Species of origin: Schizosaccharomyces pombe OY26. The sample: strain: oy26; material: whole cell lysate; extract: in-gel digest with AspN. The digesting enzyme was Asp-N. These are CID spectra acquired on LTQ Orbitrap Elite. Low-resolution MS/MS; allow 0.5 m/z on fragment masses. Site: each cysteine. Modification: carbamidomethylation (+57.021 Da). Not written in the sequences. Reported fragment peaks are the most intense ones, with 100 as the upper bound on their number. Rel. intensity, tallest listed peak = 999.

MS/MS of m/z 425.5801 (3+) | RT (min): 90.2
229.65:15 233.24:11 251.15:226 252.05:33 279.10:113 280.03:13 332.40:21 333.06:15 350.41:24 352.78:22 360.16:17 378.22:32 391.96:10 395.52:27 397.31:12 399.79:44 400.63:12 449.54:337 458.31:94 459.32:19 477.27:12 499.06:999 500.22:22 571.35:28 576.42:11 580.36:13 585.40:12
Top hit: DYVVVKIPRW
ID confidence: very strong
Not ruled out: none
Mods: none
Calculated mass: 1273.7183 Da
Precursor mass error: +0.1 ppm
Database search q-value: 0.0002
Species: Schizosaccharomyces pombe
Measured neutral mass: 1273.718 Da
Stretches of unproven order: D1-Y2, P8-W10
Fragment ions: 499.06 [y8++], 449.54 [y7++], 251.15 [a2], 279.10 [b2], 458.31 [y3], 399.79 [y6++], 378.22 [b3], 571.35 [y4], 350.41 [y5++], 352.78 [b6++], 459.32 [y3 M+1]